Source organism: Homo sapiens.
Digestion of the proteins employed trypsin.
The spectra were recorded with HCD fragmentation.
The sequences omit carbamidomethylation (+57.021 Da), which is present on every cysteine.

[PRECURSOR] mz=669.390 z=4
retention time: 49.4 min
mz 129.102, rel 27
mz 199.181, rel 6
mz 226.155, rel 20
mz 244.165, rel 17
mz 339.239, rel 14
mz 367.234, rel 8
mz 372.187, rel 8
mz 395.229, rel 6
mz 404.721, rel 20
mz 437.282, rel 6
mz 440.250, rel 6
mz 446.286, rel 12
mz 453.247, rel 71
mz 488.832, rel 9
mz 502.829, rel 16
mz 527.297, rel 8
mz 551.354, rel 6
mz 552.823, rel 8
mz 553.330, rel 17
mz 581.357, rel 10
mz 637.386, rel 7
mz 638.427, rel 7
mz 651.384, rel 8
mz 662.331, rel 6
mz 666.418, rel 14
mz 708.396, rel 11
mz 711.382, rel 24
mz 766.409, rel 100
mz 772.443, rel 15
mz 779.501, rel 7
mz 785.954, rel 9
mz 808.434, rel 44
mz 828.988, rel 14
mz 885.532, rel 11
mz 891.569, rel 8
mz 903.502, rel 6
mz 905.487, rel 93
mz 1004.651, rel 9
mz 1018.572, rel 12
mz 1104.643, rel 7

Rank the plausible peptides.
[Gln->pyro-Glu]-QGIIKQDPKLPVDKILPPPSPWPK
Certainty: 0.99

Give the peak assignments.
y1-H2O (129.102), y2-H2O (226.155), y2 (244.165), int PKL (339.239), a4 (367.234), int KQD (372.187), b4 (395.229), y7^2 (404.721), int PVDK (440.250), y8^2 (453.247), y4 (527.297), b10^2 (552.823), int PVDKI (553.330), b6 (651.384), int PPPSPW (662.331), int PVDKIL (666.418), b13^2 (708.396), y6 (711.382), b7 (766.409), b14^2 (772.443), y14^2 (785.954), y7 (808.434), b15^2 (828.988), b16^2 (885.532), y8 (905.487), y9 (1018.572), b10 (1104.643)

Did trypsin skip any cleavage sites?
3, namely after K5, K9 and K14.

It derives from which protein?
ADP-ribosylation factor-binding protein GGA2 (GGA2, Q9UJY4), residues 158 to 181.

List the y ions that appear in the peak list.
y2, y4, y6, y7, y8, y9 and y14.